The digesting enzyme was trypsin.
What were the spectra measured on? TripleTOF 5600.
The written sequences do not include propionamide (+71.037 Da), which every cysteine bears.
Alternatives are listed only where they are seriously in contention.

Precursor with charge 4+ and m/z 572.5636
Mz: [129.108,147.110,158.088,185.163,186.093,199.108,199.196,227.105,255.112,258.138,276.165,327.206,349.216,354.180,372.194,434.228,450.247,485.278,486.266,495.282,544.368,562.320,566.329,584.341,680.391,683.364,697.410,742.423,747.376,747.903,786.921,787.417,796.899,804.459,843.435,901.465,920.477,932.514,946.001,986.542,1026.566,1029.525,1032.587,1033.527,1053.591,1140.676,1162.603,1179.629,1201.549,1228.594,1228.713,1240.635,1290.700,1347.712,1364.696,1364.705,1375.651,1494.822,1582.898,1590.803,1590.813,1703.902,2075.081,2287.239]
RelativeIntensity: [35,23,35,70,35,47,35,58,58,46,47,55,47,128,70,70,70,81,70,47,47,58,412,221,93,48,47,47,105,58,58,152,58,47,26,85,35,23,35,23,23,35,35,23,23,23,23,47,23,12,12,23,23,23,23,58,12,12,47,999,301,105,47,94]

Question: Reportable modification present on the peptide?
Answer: No, none to report.

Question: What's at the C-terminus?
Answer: Lysine, K.

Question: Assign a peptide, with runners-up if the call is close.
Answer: VLNASVIPEGQFIDNKKASEK
Estimated confidence: secure, 99%

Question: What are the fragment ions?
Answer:
566.329: b6-H2O
1590.813: y14
584.341: b6
787.417: y7-NH3
747.376: y13^2+
1703.902: y15
2287.239: precursor
680.391: b7-NH3
901.465: y8-H2O
485.278: b5
185.163: a2
434.228: y4
486.266: int DNKK
227.105: int PE
562.320: y5
1364.705: y12
327.206: b3
199.108: int PE-CO
804.459: y7
1179.629: y10
2075.081: y19
1029.525: y19-NH3^2+
1032.587: y9
843.435: y15-H2O^2+
1162.603: y10-NH3
1347.712: y12-NH3

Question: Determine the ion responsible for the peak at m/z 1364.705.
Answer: m/z: 1364.705 | Ion: y12 | Description: the last 12 residues (GQFIDNKKASEK), charge 1+

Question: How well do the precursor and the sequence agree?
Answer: The computed m/z is 572.5628; the error is therefore +1.5 ppm.